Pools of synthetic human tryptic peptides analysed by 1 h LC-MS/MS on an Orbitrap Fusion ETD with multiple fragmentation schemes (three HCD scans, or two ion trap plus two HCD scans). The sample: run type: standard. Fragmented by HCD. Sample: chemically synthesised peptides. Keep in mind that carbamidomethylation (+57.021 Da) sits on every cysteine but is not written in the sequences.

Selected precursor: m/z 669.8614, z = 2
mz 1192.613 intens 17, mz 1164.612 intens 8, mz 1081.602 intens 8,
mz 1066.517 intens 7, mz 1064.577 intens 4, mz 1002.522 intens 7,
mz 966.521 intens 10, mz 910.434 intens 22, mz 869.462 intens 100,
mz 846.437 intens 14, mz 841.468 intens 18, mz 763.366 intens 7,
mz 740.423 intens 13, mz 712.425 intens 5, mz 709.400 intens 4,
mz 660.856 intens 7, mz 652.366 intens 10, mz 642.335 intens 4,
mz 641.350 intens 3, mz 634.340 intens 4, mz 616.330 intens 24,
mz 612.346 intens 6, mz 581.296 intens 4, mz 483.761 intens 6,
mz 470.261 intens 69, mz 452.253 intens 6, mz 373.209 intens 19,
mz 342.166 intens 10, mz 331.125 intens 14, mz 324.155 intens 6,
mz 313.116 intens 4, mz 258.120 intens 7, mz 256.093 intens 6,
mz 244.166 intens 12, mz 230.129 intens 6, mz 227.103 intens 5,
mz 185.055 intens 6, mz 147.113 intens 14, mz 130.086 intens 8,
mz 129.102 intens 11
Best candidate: AWGARVVEPPEK
Probability correct: 99%
Runners-up: none close
Mods: none | Mass error: -0.7 ppm | Measured neutral mass: 1337.708 Da | Order taken from the database: G3-V6, P10-E11
Assignments:
129.102: y1-H2O
130.086: y1-NH3
147.113: y1
227.103: int. EP
230.129: a2
258.120: b2
324.155: int. EPP
373.209: y3
452.253: y4-H2O
470.261: y4
483.761: b9(2+)
581.296: y5-H2O
634.340: y11(2+)
641.350: b6
660.856: precursor-H2O(2+)
712.425: a7
740.423: b7
841.468: a8
869.462: b8
966.521: b9
1064.577: y10-NH3
1081.602: y10
1164.612: a11
1192.613: b11